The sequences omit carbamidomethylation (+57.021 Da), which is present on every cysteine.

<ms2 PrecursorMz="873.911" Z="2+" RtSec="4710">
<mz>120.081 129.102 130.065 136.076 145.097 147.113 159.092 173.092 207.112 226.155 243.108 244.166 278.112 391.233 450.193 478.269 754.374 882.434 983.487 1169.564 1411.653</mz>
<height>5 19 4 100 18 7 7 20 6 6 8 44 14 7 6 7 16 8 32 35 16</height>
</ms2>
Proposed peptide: TAYNQWTQFESFPK (high)
PTMs: none; Molecular formula: C82H111N19O24; Intensity explained: 97%; Backbone bonds with an ion: 11 of 13; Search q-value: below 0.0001
What each peak is: 147.113 -> y1 | 244.166 -> y2 | 391.233 -> y3 | 478.269 -> y4 | 754.374 -> y6 | 882.434 -> y7 | 983.487 -> y8 | 1169.564 -> y9 | 1411.653 -> y11 | 173.092 -> b2 | 450.193 -> b4 | 129.102 -> y1-H2O | 226.155 -> y2-H2O | 145.097 -> a2 | 243.108 -> internal NQ | 278.112 -> internal YN | 120.081 -> immonium F | 136.076 -> immonium Y | 159.092 -> immonium W

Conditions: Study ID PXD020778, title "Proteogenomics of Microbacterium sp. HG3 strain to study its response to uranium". The biological material was derived from Microbacterium sp. Sample conditions: strain: HG3. Protease for the digest: trypsin. Analysis was carried out on Q Exactive HF.